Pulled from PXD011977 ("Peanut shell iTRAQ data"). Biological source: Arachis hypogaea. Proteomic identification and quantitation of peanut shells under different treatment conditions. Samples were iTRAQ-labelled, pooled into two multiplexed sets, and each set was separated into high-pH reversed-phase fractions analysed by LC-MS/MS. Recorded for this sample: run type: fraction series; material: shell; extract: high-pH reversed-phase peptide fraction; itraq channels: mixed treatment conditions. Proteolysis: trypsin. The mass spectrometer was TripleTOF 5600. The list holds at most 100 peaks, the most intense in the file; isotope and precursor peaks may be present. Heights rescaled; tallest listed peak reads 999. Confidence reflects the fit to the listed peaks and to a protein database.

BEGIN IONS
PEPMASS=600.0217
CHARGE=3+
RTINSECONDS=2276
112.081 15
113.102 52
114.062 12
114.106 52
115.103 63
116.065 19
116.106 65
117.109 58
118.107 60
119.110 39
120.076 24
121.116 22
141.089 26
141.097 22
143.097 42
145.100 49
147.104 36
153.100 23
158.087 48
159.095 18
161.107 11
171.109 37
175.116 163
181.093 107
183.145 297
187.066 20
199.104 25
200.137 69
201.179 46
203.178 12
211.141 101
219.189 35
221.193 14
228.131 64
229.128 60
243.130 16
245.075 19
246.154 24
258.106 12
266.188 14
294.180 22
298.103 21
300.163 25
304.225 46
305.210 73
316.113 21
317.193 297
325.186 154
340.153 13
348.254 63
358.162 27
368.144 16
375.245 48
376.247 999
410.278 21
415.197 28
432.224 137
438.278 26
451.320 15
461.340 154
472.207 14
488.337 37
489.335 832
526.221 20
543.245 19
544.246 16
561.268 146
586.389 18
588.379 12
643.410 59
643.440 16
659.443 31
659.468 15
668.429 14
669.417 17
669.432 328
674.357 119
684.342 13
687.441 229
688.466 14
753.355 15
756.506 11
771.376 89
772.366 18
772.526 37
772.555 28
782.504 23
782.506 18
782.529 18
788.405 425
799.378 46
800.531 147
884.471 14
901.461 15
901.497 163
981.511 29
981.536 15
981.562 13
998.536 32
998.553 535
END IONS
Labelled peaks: 175.116 is y1+, 246.154 is y2+, 317.193 is y3+, 432.224 is y4+, 561.268 is y5+, 674.357 is y6+, 788.405 is y7+, 901.461 is y8+, 998.536 is y9+, 376.247 is b1+, 489.335 is b2+, 586.389 is b3+, 687.441 is b4+, 800.531 is b5+, 229.128 is y2-NH3+, 300.163 is y3-NH3+, 415.197 is y4-NH3+, 543.245 is y5-H2O+, 771.376 is y7-NH3+, 981.511 is y9-NH3+, 669.417 is b4-H2O+, 782.506 is b5-H2O+, 348.254 is a1+, 461.340 is a2+, 659.443 is a4+, 772.526 is a5+, 298.103 is internal-EDA-H2O, 316.113 is internal-EDA, 340.153 is internal-LED-H2O, 358.162 is internal-LED, 472.207 is internal-NLED, 113.102 is reporter, 114.106 is reporter, 115.103 is reporter, 116.106 is reporter, 117.109 is reporter, 118.107 is reporter, 119.110 is reporter, 121.116 is reporter
Top hit: [+304.2054]-ALPTLPINLEDAAR
Probability: 99%
Close rivals: -
Mods: an iTRAQ 8-plex tag on the N-terminus; Calculated mass: 1797.0303 Da; Precursor error: +7.2 ppm; Bond coverage: 13 of 13; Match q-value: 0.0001; Residues the ladder does not order: none